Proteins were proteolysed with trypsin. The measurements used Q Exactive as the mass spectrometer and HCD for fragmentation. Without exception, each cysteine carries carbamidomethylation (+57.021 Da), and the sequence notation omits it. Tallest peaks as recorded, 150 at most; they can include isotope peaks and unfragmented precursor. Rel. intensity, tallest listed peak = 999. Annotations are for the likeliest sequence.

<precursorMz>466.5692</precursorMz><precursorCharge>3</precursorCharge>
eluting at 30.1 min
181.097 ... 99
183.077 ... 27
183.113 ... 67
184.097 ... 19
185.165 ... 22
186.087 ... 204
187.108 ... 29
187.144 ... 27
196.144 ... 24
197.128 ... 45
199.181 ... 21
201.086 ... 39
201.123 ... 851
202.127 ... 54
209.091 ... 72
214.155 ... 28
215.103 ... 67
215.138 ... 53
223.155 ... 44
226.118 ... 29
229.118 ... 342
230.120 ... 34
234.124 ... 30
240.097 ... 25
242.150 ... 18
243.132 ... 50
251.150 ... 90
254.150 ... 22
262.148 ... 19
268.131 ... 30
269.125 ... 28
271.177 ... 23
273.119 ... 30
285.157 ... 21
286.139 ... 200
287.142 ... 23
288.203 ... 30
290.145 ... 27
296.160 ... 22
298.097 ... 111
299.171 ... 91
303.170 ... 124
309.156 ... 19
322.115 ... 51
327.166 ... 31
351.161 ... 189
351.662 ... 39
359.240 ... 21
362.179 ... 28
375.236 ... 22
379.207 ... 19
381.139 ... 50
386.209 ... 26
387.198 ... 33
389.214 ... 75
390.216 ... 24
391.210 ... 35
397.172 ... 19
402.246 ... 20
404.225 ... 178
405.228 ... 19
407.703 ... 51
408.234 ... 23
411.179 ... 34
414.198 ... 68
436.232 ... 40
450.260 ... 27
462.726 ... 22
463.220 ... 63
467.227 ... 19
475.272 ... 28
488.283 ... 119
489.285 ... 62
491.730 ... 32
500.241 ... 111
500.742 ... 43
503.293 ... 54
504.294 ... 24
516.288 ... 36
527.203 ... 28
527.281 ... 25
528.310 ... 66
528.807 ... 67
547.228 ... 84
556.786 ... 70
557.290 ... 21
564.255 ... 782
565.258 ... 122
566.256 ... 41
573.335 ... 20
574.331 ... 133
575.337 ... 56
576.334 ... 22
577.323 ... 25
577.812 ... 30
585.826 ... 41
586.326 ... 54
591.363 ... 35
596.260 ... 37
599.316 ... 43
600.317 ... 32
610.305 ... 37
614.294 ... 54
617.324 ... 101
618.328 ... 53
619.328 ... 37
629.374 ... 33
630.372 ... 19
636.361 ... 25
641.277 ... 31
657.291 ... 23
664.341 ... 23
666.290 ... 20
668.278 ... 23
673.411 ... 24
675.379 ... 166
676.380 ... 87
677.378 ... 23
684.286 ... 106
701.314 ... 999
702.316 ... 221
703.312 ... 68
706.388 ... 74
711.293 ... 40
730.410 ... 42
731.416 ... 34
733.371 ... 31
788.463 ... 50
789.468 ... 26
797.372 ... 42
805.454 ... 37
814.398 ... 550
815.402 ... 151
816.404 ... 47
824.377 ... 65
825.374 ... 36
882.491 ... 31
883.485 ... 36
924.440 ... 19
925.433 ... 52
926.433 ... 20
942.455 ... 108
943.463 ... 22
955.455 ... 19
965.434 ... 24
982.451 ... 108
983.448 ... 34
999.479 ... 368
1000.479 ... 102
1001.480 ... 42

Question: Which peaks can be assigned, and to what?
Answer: 404.23 y3 | 564.26 y4 | 701.31 y5 | 351.16 y5^2 | 814.40 y6 | 407.70 y6^2 | 942.46 y7 | 999.48 y8 | 500.24 y8^2 | 556.79 y9^2 | 614.29 y10^2 | 286.14 b3 | 387.20 y3-NH3 | 547.23 y4-NH3 | 684.29 y5-NH3 | 797.37 y6-NH3 | 924.44 y7-H2O | 925.43 y7-NH3 | 462.73 y7-H2O^2 | 463.22 y7-NH3^2 | 982.45 y8-NH3 | 491.73 y8-NH3^2 | 268.13 b3-H2O | 186.09 internal GQ | 187.11 internal VD-CO | 201.12 internal DL-CO | 214.16 internal QL-CO | 215.10 internal VD | 223.16 internal LH-CO | 229.12 internal DL | 242.15 internal QL | 251.15 internal LH | 298.10 internal HC | 299.17 internal LGQ | 379.21 internal QLH | 411.18 internal LHC | 414.20 internal DLGQ | 436.23 internal GQLH | 527.20 internal HCTQ | 202.13 internal DL-CO M+1 | 230.12 internal DL M+1 | 287.14 b3 M+1 | 351.66 y5^2 M+1 | 405.23 y3 M+1 | 500.74 y8^2 M+1 | 557.29 y9^2 M+1 | 565.26 y4 M+1 | 566.26 y4 M+2 | 702.32 y5 M+1 | 815.40 y6 M+1 | 816.40 y6 M+2 | 926.43 y7-NH3 M+1 | 943.46 y7 M+1 | 983.45 y8-NH3 M+1 | 1000.48 y8 M+1 | 1001.48 y8 M+2

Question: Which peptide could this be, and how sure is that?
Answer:
1. AVDLGQLHCTQR (confidence 0.99)
Probable co-eluting peptide: AALTAQLSR (2+), giving 375.24 y3 | 503.29 y4 | 574.33 y5 | 675.38 y6 | 788.46 y7